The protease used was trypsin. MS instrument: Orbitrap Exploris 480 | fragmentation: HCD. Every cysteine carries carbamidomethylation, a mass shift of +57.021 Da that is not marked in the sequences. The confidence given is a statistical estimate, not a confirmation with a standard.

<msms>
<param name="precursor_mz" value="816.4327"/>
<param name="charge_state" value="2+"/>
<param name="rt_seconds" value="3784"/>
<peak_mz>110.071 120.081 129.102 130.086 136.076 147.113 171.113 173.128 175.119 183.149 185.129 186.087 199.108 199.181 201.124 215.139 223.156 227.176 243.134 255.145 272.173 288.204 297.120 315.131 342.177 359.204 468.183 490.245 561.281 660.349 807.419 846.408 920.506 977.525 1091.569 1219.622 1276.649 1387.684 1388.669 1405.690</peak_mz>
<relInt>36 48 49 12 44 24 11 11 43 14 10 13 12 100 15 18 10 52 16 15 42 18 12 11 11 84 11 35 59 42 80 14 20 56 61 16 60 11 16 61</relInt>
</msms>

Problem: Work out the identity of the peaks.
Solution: 175.119 -> y(1), 359.204 -> y(3), 490.245 -> y(4), 561.281 -> y(5), 660.349 -> y(6), 807.419 -> y(7), 920.506 -> y(8), 977.525 -> y(9), 1091.569 -> y(10), 1219.622 -> y(11), 1276.649 -> y(12), 1405.690 -> y(13), 227.176 -> b(2), 342.177 -> y(3)-NH3, 1387.684 -> y(13)-H2O, 1388.669 -> y(13)-NH3, 199.181 -> a(2), 171.113 -> int. GL, 186.087 -> int. GQ, 215.139 -> int. IE-CO, 243.134 -> int. IE, 297.120 -> int. EGQ-H2O, 315.131 -> int. EGQ, 120.081 -> imm F

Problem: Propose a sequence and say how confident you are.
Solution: IIEGQNGLFVAMPSR
Assignment confidence: almost certain
Other contenders: nothing close

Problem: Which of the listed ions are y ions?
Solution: y1, y3, y4, y5, y6, y7, y8, y9, y10, y11, y12 and y13.

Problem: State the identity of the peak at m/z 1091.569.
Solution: Peak m/z 1091.569 -> y(10): the last 10 residues (NGLFVAMPSR), charge 1+.

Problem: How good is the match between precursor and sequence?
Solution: Calculated m/z 816.4323 implies an error of +0.5 ppm.

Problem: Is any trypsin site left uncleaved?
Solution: Zero.